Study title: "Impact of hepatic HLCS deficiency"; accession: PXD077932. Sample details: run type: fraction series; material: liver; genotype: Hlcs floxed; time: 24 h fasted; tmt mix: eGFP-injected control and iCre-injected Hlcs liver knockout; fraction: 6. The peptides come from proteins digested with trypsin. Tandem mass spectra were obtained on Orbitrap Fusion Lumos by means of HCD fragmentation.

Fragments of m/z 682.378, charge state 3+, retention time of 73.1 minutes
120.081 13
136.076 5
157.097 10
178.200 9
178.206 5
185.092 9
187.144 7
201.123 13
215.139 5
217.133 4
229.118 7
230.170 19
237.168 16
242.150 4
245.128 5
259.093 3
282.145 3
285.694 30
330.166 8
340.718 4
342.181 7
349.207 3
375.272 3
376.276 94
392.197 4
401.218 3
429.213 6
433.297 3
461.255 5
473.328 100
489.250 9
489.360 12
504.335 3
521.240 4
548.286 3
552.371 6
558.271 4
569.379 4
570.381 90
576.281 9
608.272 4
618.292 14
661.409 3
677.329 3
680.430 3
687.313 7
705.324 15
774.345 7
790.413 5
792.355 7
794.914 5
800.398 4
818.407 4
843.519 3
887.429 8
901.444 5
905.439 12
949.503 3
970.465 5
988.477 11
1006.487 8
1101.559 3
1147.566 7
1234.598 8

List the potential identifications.
SPPFFESLTLDLQPPK[TMT6plex]
ID confidence: very high

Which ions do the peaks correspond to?
| m/z | ion |
|---|---|
| 376.276 | y1 |
| 473.328 | y2 |
| 237.168 | y2++ |
| 570.381 | y3 |
| 285.694 | y3++ |
| 185.092 | b2 |
| 282.145 | b3 |
| 429.213 | b4 |
| 576.281 | b5 |
| 705.324 | b6 |
| 792.355 | b7 |
| 905.439 | b8 |
| 1006.487 | b9 |
| 1234.598 | b11 |
| 552.371 | y3-H2O |
| 680.430 | y4-H2O |
| 558.271 | b5-H2O |
| 687.313 | b6-H2O |
| 774.345 | b7-H2O |
| 887.429 | b8-H2O |
| 988.477 | b9-H2O |
| 1101.559 | b10-H2O |
| 157.097 | a2 |
| 401.218 | a4 |
| 548.286 | a5 |
| 677.329 | a6 |
| 187.144 | internal LT-CO |
| 201.123 | internal SL |
| 215.139 | internal LT |
| 217.133 | internal PF-CO |
| 229.118 | internal LD |
| 242.150 | internal LQ |
| 245.128 | internal PF |
| 330.166 | internal ESL |
| 342.181 | internal PPF |
| 392.197 | internal PFF |
| 489.250 | internal PPFF |
| 521.240 | internal PFFE |
| 608.272 | internal PFFES |
| 618.292 | internal PPFFE |
| 120.081 | imm. F |
| 230.170 | intact tag |

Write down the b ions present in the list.
b2, b3, b4, b5, b6, b7, b8, b9 and b11.